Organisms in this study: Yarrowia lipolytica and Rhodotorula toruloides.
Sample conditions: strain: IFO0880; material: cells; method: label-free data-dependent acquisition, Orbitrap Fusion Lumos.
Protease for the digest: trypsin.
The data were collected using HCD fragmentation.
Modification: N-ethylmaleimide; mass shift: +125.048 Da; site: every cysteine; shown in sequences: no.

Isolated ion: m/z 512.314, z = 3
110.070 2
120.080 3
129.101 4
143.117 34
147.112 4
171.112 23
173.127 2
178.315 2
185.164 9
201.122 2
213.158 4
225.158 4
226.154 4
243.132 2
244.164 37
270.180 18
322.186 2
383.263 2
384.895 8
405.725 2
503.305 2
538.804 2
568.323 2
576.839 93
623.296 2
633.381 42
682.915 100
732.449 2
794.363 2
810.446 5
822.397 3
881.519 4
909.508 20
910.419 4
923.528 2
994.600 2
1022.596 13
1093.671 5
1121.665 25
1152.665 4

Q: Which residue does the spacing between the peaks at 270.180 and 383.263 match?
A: Gap of 113.083 observed, consistent with residue mass 113.084 for leucine or isoleucine (L/I).

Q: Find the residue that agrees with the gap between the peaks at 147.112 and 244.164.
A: A difference of 97.052 is observed; it matches proline (P), residue mass 97.053.

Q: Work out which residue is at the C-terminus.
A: K = lysine.

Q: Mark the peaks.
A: 129.101 y1-H2O, 143.117 a2, 147.112 y1, 171.112 b2, 185.164 int(VI-CO), 213.158 int(VI), 226.154 y2-H2O, 244.164 y2, 270.180 b3, 383.263 b4, 568.323 y11-NH3++, 576.839 y11++, 633.381 y12++, 682.915 y13++, 732.449 y14++, 1093.671 a11, 1121.665 b11, 1152.665 y11

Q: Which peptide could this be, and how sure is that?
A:
* AVVIPIRVEGSAVPK (very strong, 99%)